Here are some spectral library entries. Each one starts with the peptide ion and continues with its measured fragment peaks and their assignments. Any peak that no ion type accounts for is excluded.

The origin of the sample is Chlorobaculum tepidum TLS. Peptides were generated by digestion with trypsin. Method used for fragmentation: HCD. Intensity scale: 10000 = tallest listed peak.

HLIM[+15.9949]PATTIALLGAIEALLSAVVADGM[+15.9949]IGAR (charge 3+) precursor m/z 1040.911
185.128 [950] (internal IA); 242.149 [956] (internal LGA); 243.134 [1035] (internal IE); 246.156 [455] (y2); 251.150 [599] (b2); 303.177 [1174] (y3);
314.171 [1051] (internal AIE); 371.192 [933] (internal PATT); 416.262 [686] (y4); 432.227 [742] (b8-H2O(2+)); 488.768 [2085] (b9-H2O(2+)); 497.773 [1610] (b9(2+));
511.269 [1471] (b4); 533.292 [7988] (b10(2+)); 555.313 [894] (internal PATTIA); 556.320 [4275] (y6-CH4SO); 589.834 [5781] (b11(2+)); 620.319 [2070] (y6);
646.375 [3970] (b12(2+)); 665.880 [496] (b13-H2O(2+)); 671.346 [2140] (y7-CH4SO); 674.886 [10000] (b13(2+)); 679.359 [407] (b6); 710.405 [5215] (b14(2+));
735.344 [1678] (y7); 742.384 [2166] (y8-CH4SO); 766.947 [1771] (b15(2+)); 806.381 [2725] (y8); 831.466 [952] (b16(2+)); 831.969 [1302] (b16(2+) iso1);
841.451 [3381] (y9-CH4SO); 863.445 [773] (b8-H2O); 866.986 [1283] (b17(2+)); 881.455 [821] (b8); 905.451 [2871] (y9); 940.520 [2935] (y10-CH4SO);
976.522 [394] (b9-H2O); 994.537 [1827] (b9); 1001.581 [479] (b10-CH4SO); 1004.520 [2244] (y10); 1011.555 [2886] (y11-CH4SO); 1065.574 [4734] (b10);
1075.556 [2380] (y11); 1098.590 [4653] (y12-CH4SO); 1114.667 [424] (b11-CH4SO); 1162.588 [3691] (y12); 1178.659 [3286] (b11); 1211.673 [2196] (y13-CH4SO);
1275.673 [1836] (y13); 1291.740 [2041] (b12); 1324.758 [734] (y14-CH4SO); 1348.766 [897] (b13); 1388.765 [589] (y14); 1419.802 [1570] (b14);
1459.793 [449] (y15); 1524.835 [592] (y16-CH4SO)
Est. probability: 0.99

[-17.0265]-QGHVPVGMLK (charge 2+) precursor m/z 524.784
197.128 [439] (internal VP); 209.139 [470] (internal HV-CO); 237.134 [239] (internal HV); 242.186 [364] (y2-H2O); 254.150 [1130] (internal PVG); 260.197 [1322] (y2);
278.125 [2267] (a3); 302.153 [120] (internal GML); 306.120 [10000] (b3); 329.669 [149] (b7(2+)); 377.193 [6001] (a4); 385.191 [1969] (internal PVGM);
391.238 [428] (y3); 405.188 [3970] (b4); 448.259 [1565] (y4); 498.275 [1008] (internal PVGML); 547.328 [444] (y5); 601.309 [376] (b6);
644.380 [8677] (y6); 658.331 [1259] (b7); 743.448 [1016] (y7); 761.376 [356] (a8); 789.372 [871] (b8); 874.459 [122] (a9);
902.447 [150] (b9)
Est. probability: 0.99

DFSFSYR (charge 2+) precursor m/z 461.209
223.108 [629] (internal SY-CO); 235.108 [10000] (a2); 245.092 [264] (b2-H2O); 251.103 [457] (internal SY); 263.103 [815] (b2); 321.156 [953] (y2-NH3);
322.140 [228] (a3); 332.124 [411] (b3-H2O); 338.182 [470] (y2); 350.135 [157] (b3); 408.187 [541] (y3-NH3); 425.214 [1953] (y3);
555.256 [238] (y4-NH3); 572.282 [2107] (y4); 641.303 [509] (y5-H2O); 642.290 [208] (y5-NH3); 659.314 [7412] (y5); 788.370 [136] (y6-H2O)
Est. probability: 0.99

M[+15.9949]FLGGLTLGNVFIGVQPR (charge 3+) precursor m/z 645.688
215.139 [242] (internal LT); 226.118 [459] (internal QP); 228.134 [309] (internal VQ); 233.165 [1442] (internal FL-CO); 255.145 [1267] (y2-NH3); 261.160 [472] (internal FL);
267.116 [1013] (a2); 271.140 [299] (internal GNV); 272.172 [1421] (y2); 285.156 [621] (internal LGN); 295.111 [1166] (b2); 318.181 [272] (internal FLG);
344.196 [290] (b3-CH4SO); 383.202 [237] (y3-NH3); 386.204 [285] (internal TLGN); 400.230 [865] (y3); 408.195 [1356] (b3); 499.297 [969] (y4);
522.239 [331] (b5); 556.320 [10000] (y5); 571.324 [551] (b6-CH4SO); 607.327 [452] (a6); 635.322 [891] (b6); 669.404 [7144] (y6);
672.371 [326] (b7-CH4SO); 708.374 [232] (a7); 718.359 [1791] (b7-H2O); 736.370 [1181] (b7); 816.472 [9604] (y7); 831.446 [345] (b8-H2O);
849.454 [580] (b8); 888.465 [256] (b9-H2O); 906.475 [501] (b9); 915.540 [867] (y8); 956.520 [238] (b10-CH4SO); 1002.512 [444] (b10-H2O);
1020.517 [1150] (b10); 1029.579 [625] (y9); 1055.584 [212] (b11-CH4SO); 1069.578 [383] (y10-NH3); 1086.606 [1022] (y10); 1101.573 [204] (b11-H2O);
1102.562 [233] (b11-NH3); 1119.584 [864] (b11)
Est. probability: 0.99

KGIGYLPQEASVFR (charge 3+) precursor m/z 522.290
198.124 [707] (internal PQ-CO); 226.119 [3416] (internal PQ); 228.134 [567] (internal GIG); 299.208 [724] (b3); 305.161 [1407] (y2-NH3); 322.188 [1659] (y2);
334.176 [547] (internal IGY); 355.162 [1447] (internal PQE); 391.198 [773] (internal GIGY); 421.256 [1106] (y3); 458.236 [530] (y8-H2O(2+)); 458.730 [2303] (y8-NH3(2+));
467.243 [2037] (y8(2+)); 491.298 [611] (a5); 508.288 [4646] (y4); 519.293 [4636] (b5); 579.325 [5996] (y5); 604.382 [2203] (a6);
614.366 [687] (b6-H2O); 632.377 [10000] (b6); 708.368 [7070] (y6); 729.431 [676] (b7); 819.400 [2747] (y7-NH3); 836.426 [2507] (y7);
857.487 [1589] (b8); 933.479 [1548] (y8); 986.535 [460] (b9)
Est. probability: 0.90